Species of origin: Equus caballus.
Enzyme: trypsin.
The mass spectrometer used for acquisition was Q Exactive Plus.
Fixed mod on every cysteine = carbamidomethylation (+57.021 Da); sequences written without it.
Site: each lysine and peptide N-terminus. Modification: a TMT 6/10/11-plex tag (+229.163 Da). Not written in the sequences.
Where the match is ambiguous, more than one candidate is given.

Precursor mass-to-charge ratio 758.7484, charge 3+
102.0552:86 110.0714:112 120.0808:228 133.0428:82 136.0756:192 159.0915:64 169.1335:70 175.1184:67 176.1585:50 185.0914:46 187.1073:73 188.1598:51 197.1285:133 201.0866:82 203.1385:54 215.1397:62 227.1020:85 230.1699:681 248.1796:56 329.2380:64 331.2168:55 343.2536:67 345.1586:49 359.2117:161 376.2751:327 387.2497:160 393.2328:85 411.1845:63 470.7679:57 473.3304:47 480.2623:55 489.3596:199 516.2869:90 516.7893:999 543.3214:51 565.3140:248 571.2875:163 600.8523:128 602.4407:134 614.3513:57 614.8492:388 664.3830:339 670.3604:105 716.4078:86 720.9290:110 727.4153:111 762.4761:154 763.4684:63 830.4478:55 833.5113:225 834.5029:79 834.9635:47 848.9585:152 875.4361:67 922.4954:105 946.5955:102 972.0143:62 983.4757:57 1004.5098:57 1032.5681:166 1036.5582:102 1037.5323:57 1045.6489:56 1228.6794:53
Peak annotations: 102.0552 [immonium E]; 120.0808 [immonium F]; 203.1385 [y2]; 230.1699 [cleaved tag]; 331.2168 [a1]; 359.2117 [b1]; 571.2875 [b3]; 670.3604 [b4]; 727.4153 [b9^2]; 848.9585 [b11^2]; 922.4954 [b12^2]; 972.0143 [b13^2]; 983.4757 [b7]; 1036.5582 [b14^2]
Ranked matches:
- EPDVSPELKNEFVEIA (confidence 99%)
Calculated monoisotopic mass: 2273.2197 Da
Intensity explained: 25%
Cleavages seen: 9 of 15
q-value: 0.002
Precursor neutral mass: 2273.223 Da
Cleavage: one end was not made by the enzyme